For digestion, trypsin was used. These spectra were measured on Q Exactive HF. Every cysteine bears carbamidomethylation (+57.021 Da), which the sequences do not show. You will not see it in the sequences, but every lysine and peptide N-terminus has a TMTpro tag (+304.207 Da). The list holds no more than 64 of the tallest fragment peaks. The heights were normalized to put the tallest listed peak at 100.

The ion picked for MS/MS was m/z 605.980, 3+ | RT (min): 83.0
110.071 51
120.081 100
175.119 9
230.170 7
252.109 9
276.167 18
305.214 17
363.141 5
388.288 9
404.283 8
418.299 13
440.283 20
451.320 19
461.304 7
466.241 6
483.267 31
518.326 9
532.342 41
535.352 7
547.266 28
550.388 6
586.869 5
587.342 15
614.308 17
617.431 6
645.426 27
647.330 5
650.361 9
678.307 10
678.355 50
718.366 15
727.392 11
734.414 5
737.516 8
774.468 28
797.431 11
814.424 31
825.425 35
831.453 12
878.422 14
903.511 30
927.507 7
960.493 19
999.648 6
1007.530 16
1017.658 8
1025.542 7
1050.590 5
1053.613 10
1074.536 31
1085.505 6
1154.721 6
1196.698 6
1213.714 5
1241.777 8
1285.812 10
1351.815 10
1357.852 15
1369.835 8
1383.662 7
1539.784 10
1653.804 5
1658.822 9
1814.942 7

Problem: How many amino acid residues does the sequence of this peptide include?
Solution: Residue count: 13.

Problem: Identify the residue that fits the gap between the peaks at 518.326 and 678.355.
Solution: A gap of 160.029 fits cysteine (C) with carbamidomethylation, residue mass 160.031.

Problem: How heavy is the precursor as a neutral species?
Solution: First m/z − 1.00728, then × 3: 1814.918 Da.

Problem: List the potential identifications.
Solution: VGGCFLSLMPQM(+15.99)R
Conf.: 98%

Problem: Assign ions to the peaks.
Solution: 175.119 y1; 547.266 y4; 678.307 y5; 878.422 y7; 404.283 b1; 461.304 b2; 518.326 b3; 678.355 b4; 825.425 b5; 1025.542 b7; 483.267 y4-CH4SO; 614.308 y5-CH4SO; 727.392 y6-CH4SO; 814.424 y7-CH4SO; 927.507 y8-CH4SO; 1007.530 b7-H2O; 650.361 a4; 797.431 a5; 120.081 F immonium; 305.214 cleaved tag

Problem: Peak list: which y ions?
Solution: y1, y4, y5 and y7.